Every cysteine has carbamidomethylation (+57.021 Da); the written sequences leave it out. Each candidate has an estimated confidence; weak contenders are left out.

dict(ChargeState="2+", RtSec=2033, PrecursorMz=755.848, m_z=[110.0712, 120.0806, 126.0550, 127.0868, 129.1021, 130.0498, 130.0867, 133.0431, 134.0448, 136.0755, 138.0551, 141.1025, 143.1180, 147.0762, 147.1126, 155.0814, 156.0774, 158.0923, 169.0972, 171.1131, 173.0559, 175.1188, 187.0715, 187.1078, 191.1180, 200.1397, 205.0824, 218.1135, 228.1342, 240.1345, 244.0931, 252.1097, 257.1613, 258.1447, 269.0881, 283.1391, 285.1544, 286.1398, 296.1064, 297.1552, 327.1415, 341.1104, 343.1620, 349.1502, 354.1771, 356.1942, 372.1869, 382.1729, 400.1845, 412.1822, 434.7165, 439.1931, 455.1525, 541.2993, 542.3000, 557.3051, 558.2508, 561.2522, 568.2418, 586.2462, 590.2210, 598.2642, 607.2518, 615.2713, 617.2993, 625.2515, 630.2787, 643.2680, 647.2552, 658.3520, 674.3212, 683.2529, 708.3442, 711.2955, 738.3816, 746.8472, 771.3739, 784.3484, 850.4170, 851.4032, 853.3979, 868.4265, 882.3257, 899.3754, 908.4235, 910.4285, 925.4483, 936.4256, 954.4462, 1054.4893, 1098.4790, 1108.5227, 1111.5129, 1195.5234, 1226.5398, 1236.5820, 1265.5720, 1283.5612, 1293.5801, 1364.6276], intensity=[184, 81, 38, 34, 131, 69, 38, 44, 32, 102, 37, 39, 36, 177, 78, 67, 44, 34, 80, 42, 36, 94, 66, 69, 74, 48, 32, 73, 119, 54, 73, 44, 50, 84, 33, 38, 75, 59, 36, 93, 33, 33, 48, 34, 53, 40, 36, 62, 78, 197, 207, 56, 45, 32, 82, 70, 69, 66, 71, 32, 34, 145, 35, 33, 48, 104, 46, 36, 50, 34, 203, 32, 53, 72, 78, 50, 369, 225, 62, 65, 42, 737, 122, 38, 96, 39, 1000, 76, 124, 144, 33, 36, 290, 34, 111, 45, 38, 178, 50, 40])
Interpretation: GGLGDGEGPPGGRGEAQ (99%)
Formula: C60H95N21O25
Theoretical neutral mass: 1509.6808 Da
Matched intensity: 59%
Source protein: Synaptic vesicle glycoprotein 2A (SV2A, Q29397)
Protein positions: 124-140
Neutral mass: 1509.681 Da
Termini: one end was not made by the enzyme
Residues whose order the peaks leave open: G1-L3, G12-E15
Annotation:
127.0868 int(GP-CO)
130.0498 y1-NH3+
143.1180 int(GL-CO)
147.0762 y1+
155.0814 int(GP)
171.1131 int(GL)
173.0559 int(GD)
187.0715 int(GE)
200.1397 a3+
218.1135 y2+
228.1342 b3+
244.0931 int(GEG)
257.1613 a4+
285.1544 b4+
286.1398 int(LGD)
343.1620 int(GLGD)
372.1869 a5+
382.1729 b5-H2O+
400.1845 b5+
434.7165 y9++
439.1931 b6-H2O+
558.2508 a7+
568.2418 b7-H2O+
586.2462 b7+
615.2713 a8+
617.2993 y6+
625.2515 b8-H2O+
643.2680 b8+
674.3212 y7+
746.8472 p-H2O++
771.3739 y8+
850.4170 y9-H2O+
851.4032 y9-NH3+
868.4265 y9+
908.4235 y10-NH3+
925.4483 y10+
1054.4893 y11+
1111.5129 y12+
1226.5398 y13+
1283.5612 y14+
1293.5801 b15+
1364.6276 b16+

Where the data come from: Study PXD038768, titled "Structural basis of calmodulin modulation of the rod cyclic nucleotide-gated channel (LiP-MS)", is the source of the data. Organism: Bos taurus. Conditions of this sample: material: rod outer segment membranes. Digestion enzyme: trypsin. MS/MS on Orbitrap Exploris 480, fragmentation by HCD.